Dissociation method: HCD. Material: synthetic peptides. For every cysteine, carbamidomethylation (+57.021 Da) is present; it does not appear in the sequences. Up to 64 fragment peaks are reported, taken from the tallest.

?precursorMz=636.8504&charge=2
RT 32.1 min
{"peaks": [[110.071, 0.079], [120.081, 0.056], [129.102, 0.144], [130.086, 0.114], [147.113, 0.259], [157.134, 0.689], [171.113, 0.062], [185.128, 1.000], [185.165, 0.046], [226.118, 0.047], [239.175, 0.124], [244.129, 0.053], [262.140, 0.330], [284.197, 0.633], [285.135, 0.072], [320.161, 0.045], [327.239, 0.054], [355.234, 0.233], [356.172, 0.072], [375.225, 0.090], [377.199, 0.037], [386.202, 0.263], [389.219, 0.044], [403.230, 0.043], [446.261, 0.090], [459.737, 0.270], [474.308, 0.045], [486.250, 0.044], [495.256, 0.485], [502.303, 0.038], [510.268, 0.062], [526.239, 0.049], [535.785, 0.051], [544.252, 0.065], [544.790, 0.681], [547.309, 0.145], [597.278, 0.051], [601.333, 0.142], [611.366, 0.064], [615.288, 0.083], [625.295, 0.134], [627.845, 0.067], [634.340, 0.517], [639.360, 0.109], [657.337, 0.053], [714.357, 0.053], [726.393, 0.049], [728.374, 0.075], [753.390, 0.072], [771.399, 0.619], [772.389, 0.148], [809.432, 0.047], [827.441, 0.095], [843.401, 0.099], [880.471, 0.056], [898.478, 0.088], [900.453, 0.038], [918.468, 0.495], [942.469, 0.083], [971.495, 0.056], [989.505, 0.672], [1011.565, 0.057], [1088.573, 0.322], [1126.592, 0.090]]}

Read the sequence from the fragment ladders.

The 2+ precursor ion, m/z 636.8504, has neutral mass 1271.686 Da.

The y series goes from the C-terminus, and its starting value is water plus a proton (19.018):
y1 147.113: +128.095 = K
y2 262.140: +115.027 = D
y3 375.225: +113.085 = L/I
y4 446.261: +71.036 = A
y5 547.309: +101.048 = T
y6 634.340: +87.031 = S
y7 771.399: +137.059 = H
y8 918.468: +147.069 = F
y9 989.505: +71.037 = A
y10 1088.573: +99.068 = V
From the final y ion to the whole peptide (MH+): 184.12 = maybe A + L/I; order not shown

b ions: N-terminus first, starting mass one proton (1.007):
b2 185.128: +184.121 = maybe A + L/I; order not shown
b3 284.197: +99.069 = V
b4 355.234: +71.037 = A
b5 502.303: +147.069 = F
b6 639.360: +137.057 = H
b7 726.393: +87.033 = S
b8 827.441: +101.048 = T
b9 898.478: +71.037 = A
b10 1011.565: +113.087 = L/I
b11 1126.592: +115.027 = D
Difference between MH+ less water and the last b ion: 128.09 = K

The steps fix [184.121]VAFHSTALDK, where a mass stands for residues that they leave open. L is written for L/I.

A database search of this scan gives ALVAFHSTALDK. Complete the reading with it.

The gap of 184.121 is AL, calculated 184.121.
Peptide mass: 1271.687 Da (calculated).

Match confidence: confident
Annotated peaks: y1 147.113 | y2 262.140 | y3 375.225 | y4 446.261 | y5 547.309 | y6 634.340 | y7 771.399 | y7++ 386.202 | y8 918.468 | y8++ 459.737 | y9 989.505 | y9++ 495.256 | y10 1088.573 | y10++ 544.790 | y11++ 601.333 | b2 185.128 | b3 284.197 | b4 355.234 | b5 502.303 | b6 639.360 | b7 726.393 | b8 827.441 | b9 898.478 | b10 1011.565 | b11 1126.592 | y1-H2O 129.102 | y1-NH3 130.086 | y2-H2O 244.129 | y7-H2O 753.390 | y7-H2O++ 377.199 | y8-H2O 900.453 | y9-H2O 971.495 | y9-H2O++ 486.250 | y10-H2O++ 535.785 | b8-H2O 809.432 | b9-H2O 880.471 | a2 157.134 | a4 327.239 | a5 474.308 | a6 611.366 | parent-H2O++ 627.845 | int(VA) 171.113 | int(FH) 285.135 | int(AFH) 356.172 | Imm-H 110.071 | Imm-F 120.081